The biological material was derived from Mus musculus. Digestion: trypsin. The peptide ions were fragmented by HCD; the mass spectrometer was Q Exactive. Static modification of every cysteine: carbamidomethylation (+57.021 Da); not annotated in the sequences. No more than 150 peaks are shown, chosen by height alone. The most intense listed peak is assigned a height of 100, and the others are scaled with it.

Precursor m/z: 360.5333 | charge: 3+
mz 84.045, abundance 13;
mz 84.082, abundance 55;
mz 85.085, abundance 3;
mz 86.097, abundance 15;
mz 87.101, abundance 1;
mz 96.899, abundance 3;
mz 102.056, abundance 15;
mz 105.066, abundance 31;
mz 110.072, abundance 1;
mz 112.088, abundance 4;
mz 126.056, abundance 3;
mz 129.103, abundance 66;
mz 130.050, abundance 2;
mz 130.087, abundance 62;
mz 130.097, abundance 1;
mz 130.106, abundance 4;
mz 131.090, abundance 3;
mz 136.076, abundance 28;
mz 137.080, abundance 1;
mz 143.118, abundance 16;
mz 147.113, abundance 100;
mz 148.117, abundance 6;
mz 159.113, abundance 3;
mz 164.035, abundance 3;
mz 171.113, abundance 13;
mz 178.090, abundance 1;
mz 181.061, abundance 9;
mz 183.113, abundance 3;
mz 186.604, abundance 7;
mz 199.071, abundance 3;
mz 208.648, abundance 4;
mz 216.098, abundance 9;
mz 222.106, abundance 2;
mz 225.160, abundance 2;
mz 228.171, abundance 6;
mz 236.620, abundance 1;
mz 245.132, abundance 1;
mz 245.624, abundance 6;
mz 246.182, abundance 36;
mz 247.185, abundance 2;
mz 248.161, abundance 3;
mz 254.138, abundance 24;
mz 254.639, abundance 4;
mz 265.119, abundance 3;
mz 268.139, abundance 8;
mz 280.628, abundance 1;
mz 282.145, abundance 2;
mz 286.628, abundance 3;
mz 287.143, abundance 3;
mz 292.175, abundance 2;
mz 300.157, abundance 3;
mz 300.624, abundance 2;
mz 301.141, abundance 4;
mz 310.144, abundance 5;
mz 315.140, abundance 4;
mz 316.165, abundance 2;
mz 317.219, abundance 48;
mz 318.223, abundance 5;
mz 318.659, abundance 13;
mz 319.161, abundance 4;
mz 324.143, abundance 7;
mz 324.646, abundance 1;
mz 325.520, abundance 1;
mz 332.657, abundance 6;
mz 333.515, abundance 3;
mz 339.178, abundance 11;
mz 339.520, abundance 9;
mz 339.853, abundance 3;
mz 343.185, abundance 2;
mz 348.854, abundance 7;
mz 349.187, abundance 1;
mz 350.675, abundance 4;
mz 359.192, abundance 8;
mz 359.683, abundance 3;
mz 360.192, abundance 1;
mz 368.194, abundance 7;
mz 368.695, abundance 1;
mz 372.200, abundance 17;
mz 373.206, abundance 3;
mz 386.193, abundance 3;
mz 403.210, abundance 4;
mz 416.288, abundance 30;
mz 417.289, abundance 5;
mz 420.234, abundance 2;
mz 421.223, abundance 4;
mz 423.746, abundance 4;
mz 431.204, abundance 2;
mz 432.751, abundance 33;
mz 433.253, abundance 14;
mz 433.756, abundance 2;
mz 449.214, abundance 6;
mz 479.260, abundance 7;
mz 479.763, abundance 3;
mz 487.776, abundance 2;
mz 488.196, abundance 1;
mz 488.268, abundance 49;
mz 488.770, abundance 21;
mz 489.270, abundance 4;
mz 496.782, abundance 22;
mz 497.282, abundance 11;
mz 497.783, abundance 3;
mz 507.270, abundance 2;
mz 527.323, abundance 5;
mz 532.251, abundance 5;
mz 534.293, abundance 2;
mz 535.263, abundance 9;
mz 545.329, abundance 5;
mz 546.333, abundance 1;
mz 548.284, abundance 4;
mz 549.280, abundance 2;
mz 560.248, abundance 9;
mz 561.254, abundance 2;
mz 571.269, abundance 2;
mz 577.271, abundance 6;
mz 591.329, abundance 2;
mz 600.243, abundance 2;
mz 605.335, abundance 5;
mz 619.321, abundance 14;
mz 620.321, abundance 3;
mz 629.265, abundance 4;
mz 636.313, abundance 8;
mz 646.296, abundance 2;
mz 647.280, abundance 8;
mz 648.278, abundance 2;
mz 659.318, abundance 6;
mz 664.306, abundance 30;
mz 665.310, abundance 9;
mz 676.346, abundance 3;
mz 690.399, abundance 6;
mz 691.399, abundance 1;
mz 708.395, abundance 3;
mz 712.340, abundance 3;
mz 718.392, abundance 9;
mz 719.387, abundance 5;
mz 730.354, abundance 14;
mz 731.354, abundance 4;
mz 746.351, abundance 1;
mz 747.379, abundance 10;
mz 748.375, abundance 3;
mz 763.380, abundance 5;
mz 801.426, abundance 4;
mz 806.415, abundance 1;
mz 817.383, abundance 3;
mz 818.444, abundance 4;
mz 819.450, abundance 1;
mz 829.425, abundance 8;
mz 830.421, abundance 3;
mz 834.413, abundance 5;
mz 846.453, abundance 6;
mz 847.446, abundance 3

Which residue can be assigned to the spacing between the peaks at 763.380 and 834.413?
Peak-to-peak difference 71.033; matches alanine (A), residue mass 71.037.

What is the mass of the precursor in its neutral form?
(m/z − 1.00728) × 3 = 1078.578 Da.

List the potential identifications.
SQRYEVAVK
Probability: 99%

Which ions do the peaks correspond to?
ion	m/z
y1	147.113
y1-H2O	129.103
y1-NH3	130.087
immonium K-NH3	84.082
y8-NH3++	488.268
y3	317.219
y2	246.182
y7++	432.751
b5	664.306
y4	416.288
immonium Y	136.076
y8++	496.782
y8-NH3++ 13C	488.770
b3	372.200
internal-VA-CO	143.118
immonium E	102.056
y7++ 13C	433.253
internal-VA	171.113
immonium E-H2O	84.045
y8++ 13C	497.282
b4	535.263
b2	216.098
b5 13C	665.310
b4++	268.139
b5-NH3	647.280
a5	636.313
b3++	186.604
b5-NH3++	324.143
y2-H2O	228.171
internal-RYE	449.214
internal-QRYE	577.271
b5++	332.657
y1 13C	148.117
b7	834.413
y5	545.329
y3 13C	318.223
b6	763.380
y4 13C	417.289
y5-H2O	527.323
y8-NH3++ 13C2	489.270
y4++	208.648
immonium R-NH3	112.088
y7-H2O++	423.746
internal-RYEV	548.284
internal-EVA	300.157
y1-NH3 13C	131.090
b2-NH3	199.071
b7-NH3	817.383
y3++	159.113
immonium K-NH3 13C	85.085
y8++ 13C2	497.783
y6	708.395
b3 13C	373.206
a4	507.270
b5-H2O	646.296
y8-H2O++	487.776
y2 13C	247.185
b5-NH3 13C	648.278
internal-RYE-H2O	431.204
y7++ 13C2	433.756
internal-EVA-H2O	282.145
b6-NH3	746.351
immonium Y 13C	137.080
b3-NH3++	178.090
y5 13C	546.333
b5-NH3++ 13C	324.646
a7	806.415

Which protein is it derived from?
Peroxisomal acyl-coenzyme A oxidase 1 (Acox1, Q9R0H0), residues 57 to 65; number of other genes with the same peptide: 1.